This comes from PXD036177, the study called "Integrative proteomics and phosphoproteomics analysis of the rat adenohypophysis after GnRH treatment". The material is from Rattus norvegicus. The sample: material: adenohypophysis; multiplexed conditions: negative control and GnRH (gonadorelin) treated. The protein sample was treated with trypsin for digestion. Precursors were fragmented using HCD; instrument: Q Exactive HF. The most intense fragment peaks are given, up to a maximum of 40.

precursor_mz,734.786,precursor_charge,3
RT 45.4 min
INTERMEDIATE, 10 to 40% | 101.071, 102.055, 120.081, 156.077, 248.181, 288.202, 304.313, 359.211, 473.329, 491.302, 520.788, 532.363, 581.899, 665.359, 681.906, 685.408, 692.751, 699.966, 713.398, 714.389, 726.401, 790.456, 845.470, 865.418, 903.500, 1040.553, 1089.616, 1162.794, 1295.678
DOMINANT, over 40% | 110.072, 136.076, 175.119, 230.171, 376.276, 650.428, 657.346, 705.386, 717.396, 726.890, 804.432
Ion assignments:
* 376.276 = y1 +K[TMT6plex]
* 491.302 = y2 +D
* 717.396 = y4 +PE
* 804.432 = y5 +S
* 903.500 = y6 +V
* 1040.553 = y7 +H
* 520.788 = y7^2+
* 532.363 = b7^2+
* 1162.794 = b8 +V
* 581.899 = b8^2+
* 650.428 = b9^2+ +H
* 699.966 = b10^2+ +V
* 101.071 = imm Q
* 102.055 = imm E
* 110.072 = imm H
* 230.171 = intact tag
Likeliest peptide: [TMT6plex]-RPLILQLVHVSPEDK[TMT6plex]
Certainty: 0.99
Not ruled out: none
Chemical formula: C95[13C]8H174N24[15N]2O26
Calculated monoisotopic mass: 2201.3302 Da
Intensity explained: 48%
Bond coverage: 7 of 14
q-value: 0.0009
Taxon: Rattus norvegicus
Precursor neutral mass: 2201.336 Da
Order taken from the database: R1-L7, P12-E13